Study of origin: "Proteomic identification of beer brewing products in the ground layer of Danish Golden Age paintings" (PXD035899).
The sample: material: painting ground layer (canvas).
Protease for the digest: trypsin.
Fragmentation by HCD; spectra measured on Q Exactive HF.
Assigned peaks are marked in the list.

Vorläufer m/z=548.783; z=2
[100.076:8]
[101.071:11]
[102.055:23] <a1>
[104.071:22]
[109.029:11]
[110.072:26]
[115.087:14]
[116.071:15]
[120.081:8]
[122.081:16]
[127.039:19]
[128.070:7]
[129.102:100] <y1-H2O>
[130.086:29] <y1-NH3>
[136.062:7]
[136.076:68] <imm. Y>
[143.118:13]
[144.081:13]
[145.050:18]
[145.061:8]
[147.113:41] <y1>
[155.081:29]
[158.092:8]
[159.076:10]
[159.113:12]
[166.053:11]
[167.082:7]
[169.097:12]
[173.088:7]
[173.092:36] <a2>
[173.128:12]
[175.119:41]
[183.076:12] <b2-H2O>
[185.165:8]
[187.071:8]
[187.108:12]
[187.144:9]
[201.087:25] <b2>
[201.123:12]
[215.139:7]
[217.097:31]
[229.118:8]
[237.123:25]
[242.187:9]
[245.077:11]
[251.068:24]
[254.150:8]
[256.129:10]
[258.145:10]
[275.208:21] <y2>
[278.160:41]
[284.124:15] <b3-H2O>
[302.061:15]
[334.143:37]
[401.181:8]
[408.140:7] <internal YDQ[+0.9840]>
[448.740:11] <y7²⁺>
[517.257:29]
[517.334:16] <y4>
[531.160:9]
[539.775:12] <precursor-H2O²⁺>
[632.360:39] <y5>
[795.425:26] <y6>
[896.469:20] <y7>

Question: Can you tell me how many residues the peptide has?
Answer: A total of 9 residues.

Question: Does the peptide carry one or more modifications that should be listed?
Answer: Yes, it is modified: deamidation on Q6.

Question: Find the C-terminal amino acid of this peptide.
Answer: It is lysine (K).

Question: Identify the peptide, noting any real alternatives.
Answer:
1. EATYDQ[+0.9840]IKK | 0.98

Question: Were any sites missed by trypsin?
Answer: 1 left uncut: after K8.

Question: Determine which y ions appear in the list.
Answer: y1, y2, y4, y5, y6 and y7.

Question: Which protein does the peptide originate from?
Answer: Glyceraldehyde-3-phosphate dehydrogenase 1 (TDH1, P00360, Saccharomyces cerevisiae), residues 250 to 258.